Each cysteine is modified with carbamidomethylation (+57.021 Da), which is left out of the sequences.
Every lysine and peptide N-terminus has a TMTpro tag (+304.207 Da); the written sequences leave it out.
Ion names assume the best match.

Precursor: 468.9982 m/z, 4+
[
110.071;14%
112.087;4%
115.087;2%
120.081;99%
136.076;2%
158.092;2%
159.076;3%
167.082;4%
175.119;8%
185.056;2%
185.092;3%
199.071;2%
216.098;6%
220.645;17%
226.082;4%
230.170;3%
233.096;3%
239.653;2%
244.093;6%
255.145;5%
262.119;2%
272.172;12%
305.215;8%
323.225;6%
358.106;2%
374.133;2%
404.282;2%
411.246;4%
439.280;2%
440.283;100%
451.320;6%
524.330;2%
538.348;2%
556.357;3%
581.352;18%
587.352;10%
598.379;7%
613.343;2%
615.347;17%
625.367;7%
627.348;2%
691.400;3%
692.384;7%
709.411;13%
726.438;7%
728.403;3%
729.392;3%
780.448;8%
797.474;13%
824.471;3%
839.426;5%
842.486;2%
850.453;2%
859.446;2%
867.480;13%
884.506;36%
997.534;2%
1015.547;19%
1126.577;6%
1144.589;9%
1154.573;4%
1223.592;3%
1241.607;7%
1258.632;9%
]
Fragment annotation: 175.119 -> y1 | 272.172 -> y2 | 598.379 -> y5 | 726.438 -> y6 | 797.474 -> y7 | 884.506 -> y8 | 1015.547 -> y9 | 1144.589 -> y10 | 1258.632 -> y11 | 615.347 -> b2 | 729.392 -> b3 | 158.092 -> y1-NH3 | 255.145 -> y2-NH3 | 411.246 -> y3-NH3 | 524.330 -> y4-NH3 | 581.352 -> y5-NH3 | 709.411 -> y6-NH3 | 780.448 -> y7-NH3 | 867.480 -> y8-NH3 | 997.534 -> y9-H2O | 1126.577 -> y10-H2O | 1241.607 -> y11-NH3 | 440.283 -> a1 | 587.352 -> a2 | 159.076 -> int(SA) | 216.098 -> int(NE-CO) | 226.082 -> int(NE-H2O) | 244.093 -> int(NE) | 262.119 -> int(FN) | 112.087 -> imm(R-NH3) | 120.081 -> imm(F) | 136.076 -> imm(Y) | 305.215 -> whole tag
Possible peptides:
- YFNEMSAQGLRPR (0.99)
Mods: only the fixed ones
Chemical formula: C76[13C]7H130N22[15N]2O23S
Monoisotopic mass: 1871.9637 Da
Matched intensity: 79%
Bond coverage: 9 of 12

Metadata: The sample is from Rattus norvegicus. Conditions of this sample: material: hippocampus; time: young adult (8 weeks old at start); tmt mix: ethanol gavage and water gavage rats; fraction: 12. The digest was prepared with trypsin. Run on Q Exactive HF.